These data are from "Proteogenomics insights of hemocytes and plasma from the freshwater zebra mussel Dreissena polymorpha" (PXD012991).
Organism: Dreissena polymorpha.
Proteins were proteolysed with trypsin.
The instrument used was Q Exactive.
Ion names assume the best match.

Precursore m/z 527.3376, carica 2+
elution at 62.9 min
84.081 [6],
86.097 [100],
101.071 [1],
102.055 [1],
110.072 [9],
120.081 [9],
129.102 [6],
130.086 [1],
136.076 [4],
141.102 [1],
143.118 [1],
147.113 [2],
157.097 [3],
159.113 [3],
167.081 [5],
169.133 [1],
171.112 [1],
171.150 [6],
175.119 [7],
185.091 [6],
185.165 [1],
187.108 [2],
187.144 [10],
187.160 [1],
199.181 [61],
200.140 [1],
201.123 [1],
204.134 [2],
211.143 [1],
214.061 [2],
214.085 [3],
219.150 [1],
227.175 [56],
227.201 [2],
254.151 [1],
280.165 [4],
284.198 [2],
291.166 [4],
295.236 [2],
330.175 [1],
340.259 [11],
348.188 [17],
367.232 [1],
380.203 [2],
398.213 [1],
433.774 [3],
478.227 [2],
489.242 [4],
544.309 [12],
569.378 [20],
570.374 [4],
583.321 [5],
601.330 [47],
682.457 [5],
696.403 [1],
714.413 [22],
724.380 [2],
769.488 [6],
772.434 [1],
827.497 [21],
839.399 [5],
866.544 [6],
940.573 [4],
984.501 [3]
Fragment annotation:
ion	m/z
imm K-NH3	84.081
imm L/I	86.097
y1-H2O	129.102
y1-NH3	130.086
internal IG-CO	143.118
y1	147.113
internal VG	157.097
internal IG	171.112
y2-NH3	187.108
a2	199.181
y2	204.134
b2	227.175
internal GPV	254.151
internal LIG	284.198
y3	291.166
y4-H2O	330.175
b3	340.259
y4	348.188
internal IGPV	367.232
y6	544.309
y7-H2O	583.321
y7	601.330
y8-H2O	696.403
y8	714.413
y9	827.497
y10	940.573
Candidate sequences:
* ILLIGPVGSGK, probability 99%
Modified residues: none | Molecular formula: C49H88N12O13 | Calculated monoisotopic mass: 1052.6594 Da | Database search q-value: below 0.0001 | Observed mass: 1052.661 Da | Order not shown by the fragments: P6-V7
Probable co-eluting peptide: VSPSLPILAR (2+, m/z 526.83): y1 175.119, y5 569.378, y6 682.457, y7 769.488, y8 866.544